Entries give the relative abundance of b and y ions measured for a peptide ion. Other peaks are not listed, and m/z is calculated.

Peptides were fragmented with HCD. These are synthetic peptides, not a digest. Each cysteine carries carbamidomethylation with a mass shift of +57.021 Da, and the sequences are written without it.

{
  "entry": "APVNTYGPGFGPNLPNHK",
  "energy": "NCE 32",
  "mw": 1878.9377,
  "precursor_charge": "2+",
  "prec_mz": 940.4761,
  "peaks": [[1234.633, 1000, "y12"], [1177.611, 872, "y11"], [495.267, 809, "y4"], [1397.696, 521, "y13"], [876.469, 513, "y8"], [169.097, 378, "b2"], [819.447, 275, "y7"], [382.208, 253, "b4"], [1498.744, 210, "y14"], [1612.787, 178, "y15"], [1023.537, 176, "y9"], [284.172, 173, "y2"], [589.309, 165, "y11++"], [608.352, 164, "y5"], [268.166, 155, "b3"], [483.256, 148, "b5"], [1080.558, 143, "y10"], [617.820, 125, "y12++"], [646.320, 113, "b6"], [1004.484, 101, "b10"], [703.341, 96, "b7"], [904.958, 95, "y17++"], [699.352, 49, "y13++"], [1711.855, 48, "y16"], [806.897, 48, "y15++"], [147.113, 37, "y1"], [398.215, 28, "y3"]]
}

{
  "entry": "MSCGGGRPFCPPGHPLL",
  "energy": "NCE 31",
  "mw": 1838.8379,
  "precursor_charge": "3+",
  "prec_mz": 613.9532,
  "peaks": [[731.375, 1000, "y14++"], [342.239, 790, "y3"], [730.425, 475, "y7"], [854.906, 469, "y16++"], [811.390, 419, "y15++"], [219.080, 299, "b2"], [702.864, 230, "y13++"], [245.186, 127, "y2"], [633.372, 109, "y6"], [365.716, 64, "y7++"], [479.298, 50, "y4"], [674.353, 45, "y12++"], [1134.576, 44, "y10"], [749.810, 43, "b14++"], [379.110, 38, "b3"], [1361.555, 37, "b13"], [1110.428, 30, "b10"], [950.397, 30, "b9"], [706.276, 28, "b7"], [555.718, 26, "b10++"], [645.842, 21, "y11++"], [132.102, 10, "y1"]]
}

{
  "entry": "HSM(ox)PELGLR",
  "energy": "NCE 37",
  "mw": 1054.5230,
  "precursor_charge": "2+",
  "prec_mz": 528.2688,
  "peaks": [[684.404, 1000, "y6"], [225.098, 618, "b2"], [458.309, 336, "y4"], [175.119, 286, "y1"], [918.471, 190, "y8"], [831.439, 120, "y7"], [345.224, 72, "y3"], [342.706, 56, "y6++"], [587.351, 56, "y5"], [372.134, 53, "b3"], [288.203, 21, "y2"], [598.229, 18, "b5"], [299.618, 10, "b5++"], [416.223, 10, "y7++"]]
}